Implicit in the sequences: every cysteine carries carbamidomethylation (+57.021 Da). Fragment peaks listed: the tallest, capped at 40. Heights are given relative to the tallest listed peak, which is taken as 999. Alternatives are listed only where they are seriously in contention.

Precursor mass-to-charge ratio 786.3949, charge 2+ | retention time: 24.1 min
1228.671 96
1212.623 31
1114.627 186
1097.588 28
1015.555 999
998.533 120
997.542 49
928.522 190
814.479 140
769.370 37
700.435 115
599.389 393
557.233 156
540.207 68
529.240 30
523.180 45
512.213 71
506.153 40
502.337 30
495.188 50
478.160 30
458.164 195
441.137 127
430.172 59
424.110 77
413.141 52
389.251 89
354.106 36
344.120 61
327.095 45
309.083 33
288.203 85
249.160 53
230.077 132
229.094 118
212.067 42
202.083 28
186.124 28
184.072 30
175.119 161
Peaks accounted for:
mz,ion
175.119,y1 +R
288.203,y2 +I
389.251,y3 +T
502.337,y4 +L
599.389,y5 +P
700.435,y6 +T
814.479,y7 +N
928.522,y8 +N
1015.555,y9 +S
1114.627,y10 +V
1228.671,y11 +N
230.077,b2 +DN
344.120,b3 +N
458.164,b4 +N
557.233,b5 +V
997.542,y9-H2O
998.533,y9-NH3
1097.588,y10-NH3
212.067,b2-H2O
327.095,b3-NH3
441.137,b4-NH3
540.207,b5-NH3
202.083,a2
430.172,a4
529.240,a5
229.094,internal NN
Potential peptides:
* DNNNVSNNTPLTIR (prob. 0.99)
Chemical formula: C63H106N22O25 | Calculated monoisotopic mass: 1570.7699 Da | Intensity explained: 86% | Bond coverage: 12 of 13 | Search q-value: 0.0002 | Measured neutral mass: 1570.775 Da | Order not fixed by the main ion series: D1-N2

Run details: Cleaved with trypsin. Fragmented by HCD.